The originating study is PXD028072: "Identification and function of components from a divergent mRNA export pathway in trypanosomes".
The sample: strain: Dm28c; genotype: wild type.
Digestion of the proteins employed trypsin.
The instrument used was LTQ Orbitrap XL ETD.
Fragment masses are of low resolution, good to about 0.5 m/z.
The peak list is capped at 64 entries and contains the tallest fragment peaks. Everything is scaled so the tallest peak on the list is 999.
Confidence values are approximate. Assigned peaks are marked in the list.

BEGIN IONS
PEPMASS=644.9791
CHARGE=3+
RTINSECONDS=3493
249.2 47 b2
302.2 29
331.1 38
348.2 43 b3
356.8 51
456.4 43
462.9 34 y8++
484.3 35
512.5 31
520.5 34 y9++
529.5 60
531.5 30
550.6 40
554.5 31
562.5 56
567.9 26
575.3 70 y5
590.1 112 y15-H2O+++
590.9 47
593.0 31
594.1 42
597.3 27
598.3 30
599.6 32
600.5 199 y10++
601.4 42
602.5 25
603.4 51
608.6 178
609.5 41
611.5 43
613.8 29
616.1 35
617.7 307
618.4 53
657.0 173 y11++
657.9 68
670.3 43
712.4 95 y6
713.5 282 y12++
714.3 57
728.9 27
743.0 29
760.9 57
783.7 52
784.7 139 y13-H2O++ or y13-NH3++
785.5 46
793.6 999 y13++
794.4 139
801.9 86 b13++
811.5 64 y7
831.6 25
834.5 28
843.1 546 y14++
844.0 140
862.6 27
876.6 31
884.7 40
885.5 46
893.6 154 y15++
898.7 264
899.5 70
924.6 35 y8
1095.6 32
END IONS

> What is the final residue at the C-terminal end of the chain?
Lysine, written K.

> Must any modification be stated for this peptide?
Yes. Present: oxidation on M1, carbamidomethylation on C4 and carbamidomethylation on C7.

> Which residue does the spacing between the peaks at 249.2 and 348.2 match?
The observed gap, 99.0, agrees with the residue mass of valine (V), 99.1.

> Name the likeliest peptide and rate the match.
M[+15.9949]TVC[+57.0215]LLC[+57.0215]DLVHEDIAK (prob. 99%)

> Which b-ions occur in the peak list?
b2, b3 and b13.

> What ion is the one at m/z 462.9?
The signal at m/z 462.9 corresponds to y8++, namely the last 8 residues (LVHEDIAK), charge 2+.